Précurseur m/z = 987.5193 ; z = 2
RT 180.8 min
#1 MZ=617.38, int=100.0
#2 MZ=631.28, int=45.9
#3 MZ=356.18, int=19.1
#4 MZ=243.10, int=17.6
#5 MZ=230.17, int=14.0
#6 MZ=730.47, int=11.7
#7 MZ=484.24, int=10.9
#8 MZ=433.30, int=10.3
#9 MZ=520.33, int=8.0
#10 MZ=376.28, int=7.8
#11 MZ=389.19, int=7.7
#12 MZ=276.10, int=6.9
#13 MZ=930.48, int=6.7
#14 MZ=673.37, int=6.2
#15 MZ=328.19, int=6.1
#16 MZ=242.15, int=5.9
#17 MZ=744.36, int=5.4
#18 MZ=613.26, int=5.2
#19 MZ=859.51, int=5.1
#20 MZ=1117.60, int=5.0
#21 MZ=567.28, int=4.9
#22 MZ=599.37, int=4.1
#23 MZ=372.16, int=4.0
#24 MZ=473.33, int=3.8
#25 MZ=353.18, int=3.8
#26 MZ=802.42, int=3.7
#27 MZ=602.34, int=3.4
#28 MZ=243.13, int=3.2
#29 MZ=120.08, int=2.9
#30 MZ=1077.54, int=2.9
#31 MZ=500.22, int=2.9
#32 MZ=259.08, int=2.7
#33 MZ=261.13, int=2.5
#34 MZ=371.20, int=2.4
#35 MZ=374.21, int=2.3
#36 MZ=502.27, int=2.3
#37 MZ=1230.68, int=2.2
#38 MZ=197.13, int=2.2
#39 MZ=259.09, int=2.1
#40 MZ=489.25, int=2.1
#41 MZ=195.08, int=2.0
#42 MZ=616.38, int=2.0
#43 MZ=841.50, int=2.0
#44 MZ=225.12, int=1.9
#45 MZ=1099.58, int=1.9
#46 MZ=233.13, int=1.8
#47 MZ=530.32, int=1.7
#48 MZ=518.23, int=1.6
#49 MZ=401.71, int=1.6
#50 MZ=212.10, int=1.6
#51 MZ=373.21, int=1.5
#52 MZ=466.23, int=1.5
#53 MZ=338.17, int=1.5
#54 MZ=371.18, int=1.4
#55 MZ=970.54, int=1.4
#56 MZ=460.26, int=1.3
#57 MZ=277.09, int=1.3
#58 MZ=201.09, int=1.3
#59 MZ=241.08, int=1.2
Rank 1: (+42.01)-AELQM(+15.99)LLEEEIPSGK(+229.16)
Estimated confidence: 99%
Other candidates: none in contention
Modifications: acetylation on the N-terminus, oxidation on M5 and a TMT 6/10/11-plex tag on K15
Calculated mass: 1973.0230 Da
Precursor error: +0.5 ppm
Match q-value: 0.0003
Protein match: Abl interactor 1 (ABI1, Q8IZP0)
Location: 2-16
Observed mass: 1973.024 Da
Residues whose order the peaks leave open: A1-E2
Peak assignments: {"EL-H2O internal": 225.12, "cleaved tag": 230.17, "M(+15.99)L-CO internal": 233.13, "EE-H2O internal": 241.08, "LQ internal": 242.15, "b2": 243.10, "EL internal": 243.13, "EE internal": 259.09, "M(+15.99)L internal": 261.13, "QM(+15.99) internal": 276.10, "a3": 328.19, "b3-H2O": 338.17, "ELQ-H2O internal": 353.18, "b3": 356.18, "ELQ internal": 371.20, "M(+15.99)LL internal": 374.21, "y1": 376.28, "LQM(+15.99) internal": 389.19, "y2": 433.30, "b4-H2O": 466.23, "b4": 484.24, "LQM(+15.99)L internal": 502.27, "ELQM(+15.99) internal": 518.23, "y3": 520.33, "b5-CH4SO": 567.28, "y4-H2O": 599.37, "b5-H2O": 613.26, "y4": 617.38, "b5": 631.28, "y5": 730.47, "b6": 744.36, "y6-H2O": 841.50, "y6": 859.51, "y7-H2O": 970.54, "y8-H2O": 1099.58, "y8": 1117.60, "y9": 1230.68}

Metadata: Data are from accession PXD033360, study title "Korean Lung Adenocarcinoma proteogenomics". Species sampled: Homo sapiens. Sample conditions: material: lung tissue; clinical group: never-smoker lung adenocarcinoma without EGFR or ALK alteration; extract: tryptic peptides, high-pH reversed-phase fraction, global proteome; fraction: 15. The peptides result from digestion with trypsin. Instrument: Q Exactive, HCD.